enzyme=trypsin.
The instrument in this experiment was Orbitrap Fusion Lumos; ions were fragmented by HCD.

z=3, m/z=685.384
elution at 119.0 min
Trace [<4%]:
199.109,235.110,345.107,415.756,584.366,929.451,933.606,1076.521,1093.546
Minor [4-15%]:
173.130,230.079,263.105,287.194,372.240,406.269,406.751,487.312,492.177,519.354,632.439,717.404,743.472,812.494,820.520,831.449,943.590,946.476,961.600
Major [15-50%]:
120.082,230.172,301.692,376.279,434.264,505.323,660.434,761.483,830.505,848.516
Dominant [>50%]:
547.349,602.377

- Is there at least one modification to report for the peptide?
  Yes, it is modified: a TMT 6/10/11-plex tag on the N-terminus, deamidation on Q13 and a TMT 6/10/11-plex tag on K14.

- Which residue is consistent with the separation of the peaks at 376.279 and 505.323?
  Gap of 129.044 observed, consistent with residue mass 129.043 for glutamine (Q) with deamidation.

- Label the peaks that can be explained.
  376.279 = y1; 505.323 = y2; 602.377 = y3; 301.692 = y3^2+; 717.404 = y4; 831.449 = y5; 946.476 = y6; 1093.546 = y7; 287.194 = b1; 434.264 = b2; 547.349 = b3; 660.434 = b4; 761.483 = b5; 848.516 = b6; 961.600 = b7; 487.312 = y2-18; 584.366 = y3-18; 929.451 = y6-17; 1076.521 = y7-17; 743.472 = b5-18; 830.505 = b6-18; 943.590 = b7-18; 406.269 = a2; 519.354 = a3; 632.439 = a4; 820.520 = a6; 933.606 = a7; 230.079 = DN internal; 235.110 = FD-28 internal; 263.105 = FD internal; 345.107 = DND internal; 492.177 = FDND internal; 120.082 = F immonium; 230.172 = intact tag

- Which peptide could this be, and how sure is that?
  {"[TMT6plex]-GFIITSIFDNDPQ[Deamidated]K[TMT6plex]": "99%"}